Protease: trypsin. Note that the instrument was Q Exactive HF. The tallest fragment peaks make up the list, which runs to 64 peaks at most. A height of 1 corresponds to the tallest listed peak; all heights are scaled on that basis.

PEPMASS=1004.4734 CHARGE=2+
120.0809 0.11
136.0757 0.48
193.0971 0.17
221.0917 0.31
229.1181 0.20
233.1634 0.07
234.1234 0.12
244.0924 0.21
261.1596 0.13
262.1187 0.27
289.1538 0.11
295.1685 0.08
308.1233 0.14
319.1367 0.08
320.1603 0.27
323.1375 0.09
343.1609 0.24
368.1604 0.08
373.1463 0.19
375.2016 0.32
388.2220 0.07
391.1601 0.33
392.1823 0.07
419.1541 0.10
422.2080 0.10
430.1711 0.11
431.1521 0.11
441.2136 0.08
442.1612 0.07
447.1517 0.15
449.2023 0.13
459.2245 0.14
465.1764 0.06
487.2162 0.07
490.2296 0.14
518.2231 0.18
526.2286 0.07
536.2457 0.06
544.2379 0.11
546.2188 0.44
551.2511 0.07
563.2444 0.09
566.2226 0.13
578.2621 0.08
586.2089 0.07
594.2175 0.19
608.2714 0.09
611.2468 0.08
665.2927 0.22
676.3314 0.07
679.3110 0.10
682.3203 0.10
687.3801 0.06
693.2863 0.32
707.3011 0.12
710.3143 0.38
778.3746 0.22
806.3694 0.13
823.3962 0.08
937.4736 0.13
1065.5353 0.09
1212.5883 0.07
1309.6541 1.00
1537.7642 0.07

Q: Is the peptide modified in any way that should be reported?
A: Negative.

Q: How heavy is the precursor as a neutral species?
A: The calculation (m/z − 1.00728) × 2 returns 2006.932 Da.

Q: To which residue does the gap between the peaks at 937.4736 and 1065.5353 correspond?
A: The observed gap, 128.0617, agrees with the residue mass of glutamine (Q), 128.0586.

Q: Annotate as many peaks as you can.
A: imm. F (120.08); imm. Y (136.08); b3 (308.12); y3 (375.20); YDL internal (392.18); YYD internal (442.16); FQSY internal (526.23); b5 (586.21); y6 (687.38); y8 (937.47); y9 (1065.54); y10 (1212.59); y11 (1309.65); y13 (1537.76)

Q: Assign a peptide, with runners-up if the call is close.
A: SGYYDLPFQSYALQEAR
Estimated confidence: 0.99

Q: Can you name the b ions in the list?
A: b3 and b5.

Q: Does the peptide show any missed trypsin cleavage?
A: The peptide contains none.